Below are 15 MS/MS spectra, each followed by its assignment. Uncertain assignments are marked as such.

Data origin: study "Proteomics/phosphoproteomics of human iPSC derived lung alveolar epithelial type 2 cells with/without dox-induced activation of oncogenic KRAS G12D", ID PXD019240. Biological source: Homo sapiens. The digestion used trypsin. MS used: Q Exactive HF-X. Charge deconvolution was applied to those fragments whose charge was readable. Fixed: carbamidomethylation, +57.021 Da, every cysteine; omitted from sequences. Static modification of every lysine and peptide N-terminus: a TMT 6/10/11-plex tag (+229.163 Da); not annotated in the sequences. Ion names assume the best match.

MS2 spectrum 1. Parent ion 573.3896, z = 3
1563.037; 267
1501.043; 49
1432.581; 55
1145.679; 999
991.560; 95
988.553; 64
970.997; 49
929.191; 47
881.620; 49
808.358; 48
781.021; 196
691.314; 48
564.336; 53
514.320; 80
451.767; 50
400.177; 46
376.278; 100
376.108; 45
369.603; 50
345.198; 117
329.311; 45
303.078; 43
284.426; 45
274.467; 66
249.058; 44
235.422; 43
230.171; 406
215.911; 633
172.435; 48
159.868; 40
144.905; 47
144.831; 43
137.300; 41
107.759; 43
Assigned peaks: -
Peptide: unassigned

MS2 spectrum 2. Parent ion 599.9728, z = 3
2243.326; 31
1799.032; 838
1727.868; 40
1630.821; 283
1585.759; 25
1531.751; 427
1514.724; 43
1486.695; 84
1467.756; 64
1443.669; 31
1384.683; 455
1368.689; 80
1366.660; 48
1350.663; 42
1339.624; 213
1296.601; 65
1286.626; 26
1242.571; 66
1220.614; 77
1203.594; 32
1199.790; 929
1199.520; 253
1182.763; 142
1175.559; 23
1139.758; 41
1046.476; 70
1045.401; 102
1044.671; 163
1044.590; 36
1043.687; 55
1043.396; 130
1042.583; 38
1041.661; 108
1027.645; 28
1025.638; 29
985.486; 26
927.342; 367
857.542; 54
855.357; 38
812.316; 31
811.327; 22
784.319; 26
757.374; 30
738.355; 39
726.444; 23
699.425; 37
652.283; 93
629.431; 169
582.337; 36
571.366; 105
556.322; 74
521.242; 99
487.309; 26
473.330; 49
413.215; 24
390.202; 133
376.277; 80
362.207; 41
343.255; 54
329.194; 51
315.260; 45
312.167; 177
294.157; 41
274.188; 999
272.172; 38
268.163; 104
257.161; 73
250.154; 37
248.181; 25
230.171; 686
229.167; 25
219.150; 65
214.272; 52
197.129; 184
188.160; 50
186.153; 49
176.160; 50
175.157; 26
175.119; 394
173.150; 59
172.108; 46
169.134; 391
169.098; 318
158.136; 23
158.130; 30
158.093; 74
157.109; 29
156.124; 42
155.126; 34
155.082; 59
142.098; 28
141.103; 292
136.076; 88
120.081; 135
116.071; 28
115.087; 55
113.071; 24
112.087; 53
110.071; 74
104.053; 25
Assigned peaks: -
Peptide: unidentified

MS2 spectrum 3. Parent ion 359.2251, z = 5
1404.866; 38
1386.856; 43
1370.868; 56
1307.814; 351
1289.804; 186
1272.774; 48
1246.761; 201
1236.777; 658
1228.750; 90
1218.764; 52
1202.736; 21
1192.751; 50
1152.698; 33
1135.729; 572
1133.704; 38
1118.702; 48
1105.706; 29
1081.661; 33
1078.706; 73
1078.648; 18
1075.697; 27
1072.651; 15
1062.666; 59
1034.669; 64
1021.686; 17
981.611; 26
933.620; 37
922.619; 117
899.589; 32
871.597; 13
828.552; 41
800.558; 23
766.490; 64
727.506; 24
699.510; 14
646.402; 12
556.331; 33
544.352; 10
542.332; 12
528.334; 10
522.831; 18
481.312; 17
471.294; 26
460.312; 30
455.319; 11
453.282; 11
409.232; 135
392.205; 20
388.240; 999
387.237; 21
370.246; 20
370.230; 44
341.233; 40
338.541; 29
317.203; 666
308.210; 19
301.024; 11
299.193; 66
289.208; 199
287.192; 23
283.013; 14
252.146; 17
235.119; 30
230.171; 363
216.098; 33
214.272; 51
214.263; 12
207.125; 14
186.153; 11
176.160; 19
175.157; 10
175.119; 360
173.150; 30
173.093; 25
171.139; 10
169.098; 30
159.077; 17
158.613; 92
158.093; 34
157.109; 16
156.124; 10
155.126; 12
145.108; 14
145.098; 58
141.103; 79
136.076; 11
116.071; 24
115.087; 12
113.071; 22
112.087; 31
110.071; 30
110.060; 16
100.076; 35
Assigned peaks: -
Peptide: none found

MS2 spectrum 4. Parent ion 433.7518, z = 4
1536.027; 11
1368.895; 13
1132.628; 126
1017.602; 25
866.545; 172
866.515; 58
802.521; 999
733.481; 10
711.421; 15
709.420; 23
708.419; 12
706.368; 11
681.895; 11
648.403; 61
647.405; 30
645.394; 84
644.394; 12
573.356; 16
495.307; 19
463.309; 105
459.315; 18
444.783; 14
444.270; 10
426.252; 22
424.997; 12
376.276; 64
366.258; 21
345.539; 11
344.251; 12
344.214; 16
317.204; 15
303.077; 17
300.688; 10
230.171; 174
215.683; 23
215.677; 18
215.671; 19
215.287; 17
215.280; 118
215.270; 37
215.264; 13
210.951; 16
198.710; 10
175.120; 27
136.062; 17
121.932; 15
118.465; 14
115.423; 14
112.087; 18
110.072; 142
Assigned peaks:
mz,ion
376.276,y1
463.309,y2
300.688,y3++
444.270,b2
444.783,b4++
1017.602,b5
1132.628,b6
426.252,b2-H2O
317.204,a1
110.072,imm(H)
230.171,whole tag
Peptide: DVSKEDHSK
P(correct): 95%
Protein: Caspase-3 (CASP3, P42574); Stretches of unproven order: D1-V2, S3-K4

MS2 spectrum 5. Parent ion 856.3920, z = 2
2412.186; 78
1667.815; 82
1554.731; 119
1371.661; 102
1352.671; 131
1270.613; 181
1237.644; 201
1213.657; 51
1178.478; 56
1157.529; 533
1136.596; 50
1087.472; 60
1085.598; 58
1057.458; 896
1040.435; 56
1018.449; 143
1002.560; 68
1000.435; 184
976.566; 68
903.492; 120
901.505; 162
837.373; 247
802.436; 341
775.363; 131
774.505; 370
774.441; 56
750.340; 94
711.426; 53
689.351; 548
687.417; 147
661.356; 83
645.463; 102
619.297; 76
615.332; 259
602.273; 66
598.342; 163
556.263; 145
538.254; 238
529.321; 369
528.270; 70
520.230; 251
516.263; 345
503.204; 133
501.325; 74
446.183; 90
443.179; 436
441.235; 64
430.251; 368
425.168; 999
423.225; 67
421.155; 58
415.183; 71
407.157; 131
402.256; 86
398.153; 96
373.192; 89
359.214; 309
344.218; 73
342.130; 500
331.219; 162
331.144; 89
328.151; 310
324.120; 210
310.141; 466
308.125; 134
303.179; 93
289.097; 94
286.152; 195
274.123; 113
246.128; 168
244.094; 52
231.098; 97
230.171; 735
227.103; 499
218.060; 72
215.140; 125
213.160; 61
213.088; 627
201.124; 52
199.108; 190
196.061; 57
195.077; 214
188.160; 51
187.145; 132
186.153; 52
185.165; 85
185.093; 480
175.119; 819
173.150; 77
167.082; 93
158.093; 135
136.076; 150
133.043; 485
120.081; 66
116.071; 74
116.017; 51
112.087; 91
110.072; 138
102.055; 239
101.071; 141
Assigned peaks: -
Peptide: no reliable match

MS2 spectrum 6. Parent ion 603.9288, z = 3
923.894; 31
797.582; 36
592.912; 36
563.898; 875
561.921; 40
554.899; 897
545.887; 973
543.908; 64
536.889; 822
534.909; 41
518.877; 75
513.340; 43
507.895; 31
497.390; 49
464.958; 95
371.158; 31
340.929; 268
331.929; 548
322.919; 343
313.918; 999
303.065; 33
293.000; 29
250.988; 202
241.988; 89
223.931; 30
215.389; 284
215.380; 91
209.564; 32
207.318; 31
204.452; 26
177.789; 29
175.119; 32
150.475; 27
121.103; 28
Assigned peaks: -
Peptide: no peptide assigned

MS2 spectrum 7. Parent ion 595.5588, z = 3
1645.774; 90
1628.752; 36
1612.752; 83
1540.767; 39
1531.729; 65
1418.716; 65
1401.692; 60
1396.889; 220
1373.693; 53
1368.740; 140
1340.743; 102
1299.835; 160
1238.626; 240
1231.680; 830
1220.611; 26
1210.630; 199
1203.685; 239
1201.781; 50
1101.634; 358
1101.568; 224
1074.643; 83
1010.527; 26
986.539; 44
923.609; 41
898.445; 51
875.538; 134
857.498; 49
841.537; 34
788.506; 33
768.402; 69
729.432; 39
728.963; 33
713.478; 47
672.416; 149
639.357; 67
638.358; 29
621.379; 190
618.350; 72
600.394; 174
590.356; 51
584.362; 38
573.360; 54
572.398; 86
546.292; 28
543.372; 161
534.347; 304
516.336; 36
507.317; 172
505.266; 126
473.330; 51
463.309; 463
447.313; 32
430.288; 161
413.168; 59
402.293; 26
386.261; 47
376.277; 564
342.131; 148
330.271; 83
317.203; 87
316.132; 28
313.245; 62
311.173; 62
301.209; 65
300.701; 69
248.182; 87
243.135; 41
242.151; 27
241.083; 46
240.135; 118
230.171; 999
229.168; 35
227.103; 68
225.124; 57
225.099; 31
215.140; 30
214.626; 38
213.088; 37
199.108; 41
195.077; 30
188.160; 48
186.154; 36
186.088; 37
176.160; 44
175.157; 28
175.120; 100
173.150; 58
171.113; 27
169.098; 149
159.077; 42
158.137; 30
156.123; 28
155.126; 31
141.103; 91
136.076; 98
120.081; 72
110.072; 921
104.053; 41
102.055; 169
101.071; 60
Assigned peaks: -
Peptide: unidentified

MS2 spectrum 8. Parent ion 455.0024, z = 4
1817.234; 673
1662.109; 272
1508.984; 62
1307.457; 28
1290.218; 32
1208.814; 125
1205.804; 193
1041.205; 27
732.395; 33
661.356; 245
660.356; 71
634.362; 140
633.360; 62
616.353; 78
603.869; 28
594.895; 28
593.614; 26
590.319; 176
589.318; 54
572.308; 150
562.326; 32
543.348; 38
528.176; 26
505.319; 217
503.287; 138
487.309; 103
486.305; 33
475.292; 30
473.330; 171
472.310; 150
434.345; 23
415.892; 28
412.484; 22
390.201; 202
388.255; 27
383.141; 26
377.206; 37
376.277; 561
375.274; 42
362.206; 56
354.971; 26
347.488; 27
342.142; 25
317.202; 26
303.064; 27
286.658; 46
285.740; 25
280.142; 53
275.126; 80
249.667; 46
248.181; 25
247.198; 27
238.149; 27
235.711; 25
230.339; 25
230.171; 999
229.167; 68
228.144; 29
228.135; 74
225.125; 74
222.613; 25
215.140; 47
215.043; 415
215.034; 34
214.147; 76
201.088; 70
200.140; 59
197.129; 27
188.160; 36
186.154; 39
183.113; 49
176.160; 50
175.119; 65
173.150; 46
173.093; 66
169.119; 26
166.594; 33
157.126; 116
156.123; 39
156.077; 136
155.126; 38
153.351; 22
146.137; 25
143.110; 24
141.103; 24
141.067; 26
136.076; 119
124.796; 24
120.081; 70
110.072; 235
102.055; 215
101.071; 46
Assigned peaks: -
Peptide: unknown

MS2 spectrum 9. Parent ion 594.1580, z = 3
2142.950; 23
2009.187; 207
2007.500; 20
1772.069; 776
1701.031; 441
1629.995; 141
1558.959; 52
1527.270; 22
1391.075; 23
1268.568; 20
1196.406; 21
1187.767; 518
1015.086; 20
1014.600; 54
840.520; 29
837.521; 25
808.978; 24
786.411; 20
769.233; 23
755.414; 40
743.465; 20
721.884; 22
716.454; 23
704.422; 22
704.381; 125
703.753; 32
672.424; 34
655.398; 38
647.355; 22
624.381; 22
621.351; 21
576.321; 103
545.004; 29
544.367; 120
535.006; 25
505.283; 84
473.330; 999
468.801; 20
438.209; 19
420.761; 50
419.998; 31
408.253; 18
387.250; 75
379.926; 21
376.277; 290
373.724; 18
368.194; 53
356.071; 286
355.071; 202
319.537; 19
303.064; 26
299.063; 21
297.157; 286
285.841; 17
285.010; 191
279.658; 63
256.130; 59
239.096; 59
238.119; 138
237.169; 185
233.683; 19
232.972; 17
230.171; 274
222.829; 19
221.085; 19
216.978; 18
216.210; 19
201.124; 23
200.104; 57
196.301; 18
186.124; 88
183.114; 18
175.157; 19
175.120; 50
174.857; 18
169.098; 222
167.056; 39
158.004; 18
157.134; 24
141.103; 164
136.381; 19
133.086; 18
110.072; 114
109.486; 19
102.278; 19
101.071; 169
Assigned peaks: -
Peptide: no reliable match

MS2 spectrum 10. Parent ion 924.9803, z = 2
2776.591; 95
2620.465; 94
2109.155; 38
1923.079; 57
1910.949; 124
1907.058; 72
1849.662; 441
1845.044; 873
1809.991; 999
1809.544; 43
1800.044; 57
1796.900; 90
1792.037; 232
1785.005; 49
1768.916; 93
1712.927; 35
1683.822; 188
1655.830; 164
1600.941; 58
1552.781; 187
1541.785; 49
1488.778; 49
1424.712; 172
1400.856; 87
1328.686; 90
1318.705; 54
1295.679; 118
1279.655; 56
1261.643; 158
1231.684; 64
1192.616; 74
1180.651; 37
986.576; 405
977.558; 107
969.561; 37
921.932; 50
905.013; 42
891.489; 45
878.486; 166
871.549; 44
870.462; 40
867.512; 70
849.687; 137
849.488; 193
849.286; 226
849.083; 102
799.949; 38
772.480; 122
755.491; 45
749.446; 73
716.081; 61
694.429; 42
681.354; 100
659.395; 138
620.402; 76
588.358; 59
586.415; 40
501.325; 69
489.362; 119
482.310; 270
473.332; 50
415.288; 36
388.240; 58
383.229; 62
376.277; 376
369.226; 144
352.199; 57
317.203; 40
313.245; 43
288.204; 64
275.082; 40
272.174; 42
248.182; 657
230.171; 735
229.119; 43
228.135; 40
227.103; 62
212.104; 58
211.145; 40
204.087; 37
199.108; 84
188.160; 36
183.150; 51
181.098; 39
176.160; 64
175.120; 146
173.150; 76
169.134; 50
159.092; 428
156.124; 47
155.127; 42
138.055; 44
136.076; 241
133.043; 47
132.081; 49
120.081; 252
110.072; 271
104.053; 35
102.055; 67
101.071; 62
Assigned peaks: -
Peptide: no reliable match

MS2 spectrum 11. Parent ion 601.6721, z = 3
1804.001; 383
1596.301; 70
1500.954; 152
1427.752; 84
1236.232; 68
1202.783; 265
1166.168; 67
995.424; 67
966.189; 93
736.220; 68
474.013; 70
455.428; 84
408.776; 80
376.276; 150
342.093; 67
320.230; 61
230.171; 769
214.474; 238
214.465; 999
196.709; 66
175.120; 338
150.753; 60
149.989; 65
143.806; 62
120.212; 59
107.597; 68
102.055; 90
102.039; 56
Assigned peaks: -
Peptide: not identified

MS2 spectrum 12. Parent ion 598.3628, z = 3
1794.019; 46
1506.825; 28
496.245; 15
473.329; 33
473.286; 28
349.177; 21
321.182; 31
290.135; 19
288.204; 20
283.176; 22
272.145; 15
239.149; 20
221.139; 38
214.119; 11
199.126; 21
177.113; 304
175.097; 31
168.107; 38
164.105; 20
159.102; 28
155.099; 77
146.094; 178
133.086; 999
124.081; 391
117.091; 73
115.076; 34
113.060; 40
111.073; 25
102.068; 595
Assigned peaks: -
Peptide: unknown

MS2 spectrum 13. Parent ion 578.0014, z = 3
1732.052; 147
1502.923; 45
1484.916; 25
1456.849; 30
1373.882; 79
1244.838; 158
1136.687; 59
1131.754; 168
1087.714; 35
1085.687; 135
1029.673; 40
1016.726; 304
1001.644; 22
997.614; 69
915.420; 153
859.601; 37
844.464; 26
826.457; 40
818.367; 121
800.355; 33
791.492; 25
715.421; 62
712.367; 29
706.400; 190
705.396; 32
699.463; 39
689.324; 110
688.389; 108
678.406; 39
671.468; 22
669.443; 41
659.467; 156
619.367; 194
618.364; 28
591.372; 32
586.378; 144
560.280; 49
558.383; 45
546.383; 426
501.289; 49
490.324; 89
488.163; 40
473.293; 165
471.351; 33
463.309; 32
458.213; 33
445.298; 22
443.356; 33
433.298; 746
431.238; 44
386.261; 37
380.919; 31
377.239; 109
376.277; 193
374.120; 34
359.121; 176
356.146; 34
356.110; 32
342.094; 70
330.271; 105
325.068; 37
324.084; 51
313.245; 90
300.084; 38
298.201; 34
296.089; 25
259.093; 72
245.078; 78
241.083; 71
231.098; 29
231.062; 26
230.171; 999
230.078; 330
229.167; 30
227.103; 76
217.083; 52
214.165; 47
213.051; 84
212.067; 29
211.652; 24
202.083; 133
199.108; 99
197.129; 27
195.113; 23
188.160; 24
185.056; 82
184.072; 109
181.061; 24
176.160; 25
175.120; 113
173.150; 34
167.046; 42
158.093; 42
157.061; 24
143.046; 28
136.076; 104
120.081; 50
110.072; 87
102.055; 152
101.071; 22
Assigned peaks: -
Peptide: unassigned

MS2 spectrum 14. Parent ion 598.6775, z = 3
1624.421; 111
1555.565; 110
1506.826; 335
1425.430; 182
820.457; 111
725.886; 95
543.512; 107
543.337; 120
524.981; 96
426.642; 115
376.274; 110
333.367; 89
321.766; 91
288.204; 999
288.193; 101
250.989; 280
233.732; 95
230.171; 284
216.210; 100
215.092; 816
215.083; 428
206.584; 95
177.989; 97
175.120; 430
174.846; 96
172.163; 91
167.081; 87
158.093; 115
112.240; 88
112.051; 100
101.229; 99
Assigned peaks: -
Peptide: not identified

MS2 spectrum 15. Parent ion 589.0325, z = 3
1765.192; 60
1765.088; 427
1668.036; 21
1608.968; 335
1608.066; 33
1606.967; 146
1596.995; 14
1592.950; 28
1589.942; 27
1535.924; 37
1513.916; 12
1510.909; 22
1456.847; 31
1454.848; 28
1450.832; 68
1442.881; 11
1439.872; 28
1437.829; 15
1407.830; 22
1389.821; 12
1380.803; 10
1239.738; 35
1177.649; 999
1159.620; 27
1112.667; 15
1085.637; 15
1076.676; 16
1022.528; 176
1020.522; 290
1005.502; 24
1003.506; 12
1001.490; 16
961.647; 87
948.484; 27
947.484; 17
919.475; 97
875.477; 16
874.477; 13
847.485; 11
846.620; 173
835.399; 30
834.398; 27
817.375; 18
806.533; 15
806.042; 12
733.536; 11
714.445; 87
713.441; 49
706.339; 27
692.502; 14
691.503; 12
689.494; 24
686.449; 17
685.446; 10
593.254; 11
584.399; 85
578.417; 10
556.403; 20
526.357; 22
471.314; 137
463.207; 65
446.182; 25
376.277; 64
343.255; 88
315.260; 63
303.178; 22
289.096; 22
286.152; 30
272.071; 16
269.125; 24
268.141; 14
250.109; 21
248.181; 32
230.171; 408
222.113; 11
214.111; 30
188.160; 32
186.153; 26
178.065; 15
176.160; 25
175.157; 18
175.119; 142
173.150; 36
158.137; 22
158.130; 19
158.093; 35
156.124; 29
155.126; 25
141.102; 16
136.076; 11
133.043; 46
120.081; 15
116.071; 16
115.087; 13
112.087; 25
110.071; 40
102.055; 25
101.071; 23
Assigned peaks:
mz,ion
376.277,y1
733.536,y2
846.620,y3
343.255,b1
471.314,b2
919.475,b6
1389.821,b8
315.260,a1
1765.088,prec
101.071,imm(Q)
102.055,imm(E)
230.171,whole tag
Peptide: LQM(+15.99)TAELKK
P(correct): 55%